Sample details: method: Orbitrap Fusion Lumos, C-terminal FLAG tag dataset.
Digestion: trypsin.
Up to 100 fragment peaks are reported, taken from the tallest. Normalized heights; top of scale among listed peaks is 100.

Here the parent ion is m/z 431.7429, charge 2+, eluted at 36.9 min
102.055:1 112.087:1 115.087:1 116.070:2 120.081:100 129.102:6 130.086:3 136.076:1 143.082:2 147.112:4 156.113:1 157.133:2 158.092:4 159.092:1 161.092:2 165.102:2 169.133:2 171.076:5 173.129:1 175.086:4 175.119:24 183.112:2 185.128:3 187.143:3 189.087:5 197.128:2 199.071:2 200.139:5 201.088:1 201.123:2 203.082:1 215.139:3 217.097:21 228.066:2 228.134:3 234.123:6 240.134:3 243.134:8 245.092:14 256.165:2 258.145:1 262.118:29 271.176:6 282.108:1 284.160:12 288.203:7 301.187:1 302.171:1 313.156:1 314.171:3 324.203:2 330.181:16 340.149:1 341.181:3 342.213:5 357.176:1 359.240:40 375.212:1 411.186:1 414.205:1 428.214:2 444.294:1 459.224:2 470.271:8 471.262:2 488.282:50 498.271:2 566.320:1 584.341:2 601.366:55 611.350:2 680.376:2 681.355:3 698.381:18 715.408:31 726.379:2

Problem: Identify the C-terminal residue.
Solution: Arginine (R).

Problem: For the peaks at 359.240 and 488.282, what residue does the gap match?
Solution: It works out to 129.042, which fits glutamate (E) (residue mass 129.043).

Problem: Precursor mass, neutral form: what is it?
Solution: 861.471 Da. Working: subtract the proton mass 1.00728 from the m/z, then multiply by 2.

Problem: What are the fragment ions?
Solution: 175.12 = y_1, 288.20 = y_2, 359.24 = y_3, 488.28 = y_4, 601.37 = y_5, 301.19 = y_5(2+), 715.41 = y_6, 262.12 = b_2, 158.09 = y_1-17, 271.18 = y_2-17, 342.21 = y_3-17, 470.27 = y_4-18, 584.34 = y_5-17, 698.38 = y_6-17, 245.09 = b_2-17, 234.12 = a_2, 157.13 = int AL-28, 185.13 = int AL, 200.14 = int NI-28, 201.09 = int EA, 215.14 = int IE-28, 228.13 = int NI, 243.13 = int IE, 314.17 = int IEA, 357.18 = int NIE, 428.21 = int NIEA, 102.06 = E immonium, 112.09 = R-17 immonium, 120.08 = F immonium

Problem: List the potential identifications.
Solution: FNIEALR 99%

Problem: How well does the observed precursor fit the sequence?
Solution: The theoretical m/z is 431.7427, which gives an error of +0.5 ppm.

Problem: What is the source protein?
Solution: Nucleoporin NUP170 (NUP170, P38181), residues 455 to 461.

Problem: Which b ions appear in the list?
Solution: b2.